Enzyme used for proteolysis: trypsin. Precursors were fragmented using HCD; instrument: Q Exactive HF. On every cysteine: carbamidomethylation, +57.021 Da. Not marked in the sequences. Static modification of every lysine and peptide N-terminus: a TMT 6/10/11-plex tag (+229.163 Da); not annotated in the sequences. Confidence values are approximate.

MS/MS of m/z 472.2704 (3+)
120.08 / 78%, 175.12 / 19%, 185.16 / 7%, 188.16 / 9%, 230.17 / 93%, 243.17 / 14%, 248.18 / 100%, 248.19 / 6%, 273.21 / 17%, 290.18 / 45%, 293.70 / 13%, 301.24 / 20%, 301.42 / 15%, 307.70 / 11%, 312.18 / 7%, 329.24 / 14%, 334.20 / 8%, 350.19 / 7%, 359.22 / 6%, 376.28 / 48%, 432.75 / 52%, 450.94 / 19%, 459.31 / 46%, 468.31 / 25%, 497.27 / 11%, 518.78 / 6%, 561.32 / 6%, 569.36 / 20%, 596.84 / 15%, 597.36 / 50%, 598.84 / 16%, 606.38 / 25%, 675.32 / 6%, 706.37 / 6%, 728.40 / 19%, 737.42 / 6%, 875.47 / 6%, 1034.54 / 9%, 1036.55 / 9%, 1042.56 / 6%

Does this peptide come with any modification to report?
Yes, this peptide has oxidation on M6.

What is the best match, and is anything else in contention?
VREMFM[Oxidation]K (prob. 0.90)

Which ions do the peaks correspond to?
imm(F) (120.08), whole tag (230.17), b2++ (243.17), a1+ (301.24), b3++ (307.70), b1+ (329.24), y1+ (376.28), parent-CH4SO+++ (450.94), y2-CH4SO+ (459.31), b2-NH3+ (468.31), b3-NH3+ (597.36), y3-CH4SO+ (606.38), b4-NH3+ (728.40), y4-CH4SO+ (737.42), b5-NH3+ (875.47)

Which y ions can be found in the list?
y1.

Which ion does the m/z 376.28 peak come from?
You are looking at y1+ at m/z 376.28, which corresponds to the last residue (K), charge 1+.

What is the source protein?
NADH dehydrogenase [ubiquinone] 1 alpha subcomplex subunit 6 (Ndufa6, Q9CQZ5), residues 66 to 72.